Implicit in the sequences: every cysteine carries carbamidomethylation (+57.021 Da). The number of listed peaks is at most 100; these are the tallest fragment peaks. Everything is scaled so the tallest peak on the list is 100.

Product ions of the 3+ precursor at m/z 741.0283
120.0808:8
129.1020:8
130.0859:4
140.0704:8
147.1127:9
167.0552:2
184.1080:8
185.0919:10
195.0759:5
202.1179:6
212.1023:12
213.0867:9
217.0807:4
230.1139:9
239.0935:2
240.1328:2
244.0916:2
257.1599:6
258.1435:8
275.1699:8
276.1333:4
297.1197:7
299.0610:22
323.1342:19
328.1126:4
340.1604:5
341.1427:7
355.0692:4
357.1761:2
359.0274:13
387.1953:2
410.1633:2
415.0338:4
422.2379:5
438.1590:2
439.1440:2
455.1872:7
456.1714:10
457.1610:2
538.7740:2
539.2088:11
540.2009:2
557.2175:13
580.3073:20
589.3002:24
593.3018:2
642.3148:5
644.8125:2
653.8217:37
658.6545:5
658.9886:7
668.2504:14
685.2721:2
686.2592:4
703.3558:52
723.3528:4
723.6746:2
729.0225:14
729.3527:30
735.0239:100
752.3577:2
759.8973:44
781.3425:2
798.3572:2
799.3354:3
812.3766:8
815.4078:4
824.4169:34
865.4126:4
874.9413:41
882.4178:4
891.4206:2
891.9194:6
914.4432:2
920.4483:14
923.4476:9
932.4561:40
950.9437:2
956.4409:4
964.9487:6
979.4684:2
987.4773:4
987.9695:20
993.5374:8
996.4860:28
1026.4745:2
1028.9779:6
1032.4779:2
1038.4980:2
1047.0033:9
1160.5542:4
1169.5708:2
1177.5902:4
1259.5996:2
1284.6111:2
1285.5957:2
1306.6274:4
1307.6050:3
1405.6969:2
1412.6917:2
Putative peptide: QTQDTELVETRPAGDGTFQK
P(correct): 0.99
Modifications: none
Precursor mass error: -1.3 ppm
Matched intensity: 73%
Neutral mass: 2220.063 Da
Interpreted peaks: precursor-18^3 735.0239, y13^2 703.3558, y14^2 759.8973, y16^2 874.9413, y17^2 932.4561, y12^2 653.8217, y15^2 824.4169, y18^2 996.4860, y11^2 589.3002, y18-17^2 987.9695, y5 580.3073, y9 920.4483, b5-17 557.2175, b2-18 212.1023, b4-17 456.1714, y17-18^2 923.4476, b2-17 213.0867, y1 147.1127, b2 230.1139, y19^2 1047.0033, b15-18^2 812.3766, imm(F) 120.0808, y2-17 258.1435, y1-18 129.1020, y2 275.1699, b3-17 341.1427, b4-18 455.1872, y2-18 257.1599, b19-18^2 1028.9779, b18-18^2 964.9487, b17-17^2 891.9194, a2 202.1179, b11-18^2 642.3148, b3-18 340.1604, y3 422.2379, y12 1306.6274, internal FQ 276.1333, y15-18^2 815.4078, y1-17 130.0859, y18-18^2 987.4773, internal DT 217.0807, b6-17 686.2592, y11-17 1160.5542, y11 1177.5902, b7-17 799.3354, internal QD 244.0916, y13 1405.6969, y10^2 538.7740, b17-18^2 891.4206, internal ETR 387.1953, b11-17 1284.6111, y19-17^2 1038.4980, y12-18^2 644.8125, y7 752.3577, b9-18 1026.4745, b6-18 685.2721, b7-18 798.3572

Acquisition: Sample organism: Homo sapiens. The technique used to fragment the peptides was HCD.